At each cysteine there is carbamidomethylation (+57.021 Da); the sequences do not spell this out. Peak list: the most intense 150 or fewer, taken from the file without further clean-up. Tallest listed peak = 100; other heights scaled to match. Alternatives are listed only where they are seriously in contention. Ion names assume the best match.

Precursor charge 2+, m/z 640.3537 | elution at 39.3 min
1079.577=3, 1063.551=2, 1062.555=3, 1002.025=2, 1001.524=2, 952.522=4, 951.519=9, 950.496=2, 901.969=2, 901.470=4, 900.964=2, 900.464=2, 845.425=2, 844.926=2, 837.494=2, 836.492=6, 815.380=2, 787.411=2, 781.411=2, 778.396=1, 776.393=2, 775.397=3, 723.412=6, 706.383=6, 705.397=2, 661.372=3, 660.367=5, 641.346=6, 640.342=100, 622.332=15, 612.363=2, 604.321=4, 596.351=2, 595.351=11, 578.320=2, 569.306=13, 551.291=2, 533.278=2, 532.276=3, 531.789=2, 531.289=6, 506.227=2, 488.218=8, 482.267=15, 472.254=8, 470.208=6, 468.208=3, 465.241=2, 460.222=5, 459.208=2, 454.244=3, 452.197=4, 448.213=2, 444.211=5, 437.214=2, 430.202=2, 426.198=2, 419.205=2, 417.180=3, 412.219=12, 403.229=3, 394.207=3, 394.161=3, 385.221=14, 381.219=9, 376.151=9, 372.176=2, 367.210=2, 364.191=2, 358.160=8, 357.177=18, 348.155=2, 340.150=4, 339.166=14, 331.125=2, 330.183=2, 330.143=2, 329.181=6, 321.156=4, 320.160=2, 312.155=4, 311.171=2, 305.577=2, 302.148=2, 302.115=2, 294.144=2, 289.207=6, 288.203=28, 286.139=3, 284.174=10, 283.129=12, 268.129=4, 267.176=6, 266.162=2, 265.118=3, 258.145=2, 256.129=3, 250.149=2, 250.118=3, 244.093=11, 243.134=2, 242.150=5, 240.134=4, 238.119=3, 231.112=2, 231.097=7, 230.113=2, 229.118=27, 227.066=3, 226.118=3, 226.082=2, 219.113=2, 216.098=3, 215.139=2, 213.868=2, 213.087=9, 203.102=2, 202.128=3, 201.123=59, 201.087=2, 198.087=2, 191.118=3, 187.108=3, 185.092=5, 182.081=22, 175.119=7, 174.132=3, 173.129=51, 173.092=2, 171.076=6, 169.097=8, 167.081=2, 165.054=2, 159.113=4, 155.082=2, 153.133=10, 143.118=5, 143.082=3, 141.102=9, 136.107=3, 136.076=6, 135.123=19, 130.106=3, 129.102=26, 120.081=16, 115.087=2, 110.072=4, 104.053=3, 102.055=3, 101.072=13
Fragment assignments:
101.072,imm Q
135.123,y1-H2O
136.107,y1-NH3
153.133,y1
173.129,a2
174.132,a2+i
201.123,b2
202.128,b2+i
250.149,y2-NH3
267.176,y2
311.171,b3-H2O
312.155,b3-NH3
329.181,b3
330.143,TNN internal
330.183,b3+i
357.177,LQD internal
364.191,y3-NH3
381.219,y3
426.198,b4-H2O
444.211,b4
465.241,y4-NH3
482.267,y4
531.289,y9-H2O^2
531.789,y9-H2O^2+i
578.320,y5-NH3
595.351,y5
596.351,y5+i
705.397,y6-H2O
706.383,y6-NH3
723.412,y6
781.411,b7-NH3
836.492,y7
837.494,y7+i
951.519,y8
952.522,y8+i
1062.555,y9-NH3
1063.551,y9-NH3+i
1079.577,y9
Putative peptide: SLQDLQLTNNK[Label:13C(6)]
Certainty: 0.99
Could also be: none close
Modifications: a heavy SILAC label on K11 | Chemical formula: C47[13C]6H92N16O20 | Error: +4.2 ppm | Intensity explained: 32% | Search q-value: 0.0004 | Species: Mus musculus | Order not shown by the fragments: S1-L2

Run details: Species sampled: Mus musculus. Conditions of this sample: treatment: pulsed SILAC heavy lysine diet. Proteolysis: trypsin. Which fragmentation method? HCD.